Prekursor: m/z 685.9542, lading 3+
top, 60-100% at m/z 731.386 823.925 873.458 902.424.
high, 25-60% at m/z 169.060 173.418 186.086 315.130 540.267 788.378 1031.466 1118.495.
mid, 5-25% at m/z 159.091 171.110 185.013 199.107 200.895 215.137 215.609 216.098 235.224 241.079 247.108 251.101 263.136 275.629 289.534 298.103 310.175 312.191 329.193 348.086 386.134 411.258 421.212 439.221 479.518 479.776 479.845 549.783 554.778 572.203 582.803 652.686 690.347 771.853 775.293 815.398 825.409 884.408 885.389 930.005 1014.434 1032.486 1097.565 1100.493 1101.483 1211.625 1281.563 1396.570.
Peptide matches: {"GQELC[Carboxymethyl]ADYSENTFTEYK": "very high, 99%"}
Mods: carboxymethylation on C5
Theoretical neutral mass: 2054.8415 Da
Precursor mass error: -0.4 ppm
Matched intensity: 47%
Backbone bonds with an ion: 11 of 16
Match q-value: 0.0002
Stretches of unproven order: G1-Q2, L4-A6, T12-F13, Y16-K17
Annotation: y7 = 902.424, b2 = 186.086, y9 = 1118.495, y4 = 540.267, y6 = 788.378, b2-NH3 = 169.060, b3 = 315.130, y8 = 1031.466, y9-NH3 = 1101.483, internal C[Carboxymethyl]AD = 348.086, y9-H2O = 1100.493, y2 = 310.175, y7-NH3 = 885.389, internal YS = 251.101, b3-NH3 = 298.103, y8-NH3 = 1014.434, b5-NH3 = 572.203, y7-H2O = 884.408, y3 = 439.221, y10 = 1281.563, b7 = 775.293, y3-H2O = 421.212, internal NT = 216.098, y11 = 1396.570

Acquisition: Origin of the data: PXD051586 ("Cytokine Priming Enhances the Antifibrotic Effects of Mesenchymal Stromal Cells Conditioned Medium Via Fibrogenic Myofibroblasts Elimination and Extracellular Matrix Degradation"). Sample organism: Homo sapiens. Conditioned medium concentrated on 3 kDa filters, protein quantified by Bradford, trypsin digestion; label-free LC-MS/MS on Ultimate 3000 HPLC with Orbitrap Fusion; Mascot search against human SwissProt. Sample conditions: strain: adipose-derived mesenchymal stromal cells; material: conditioned medium; treatment: none (resting); extract: proteins retained on 3 kDa filter. Peptides were produced with trypsin as the protease. Spectra from Orbitrap Fusion.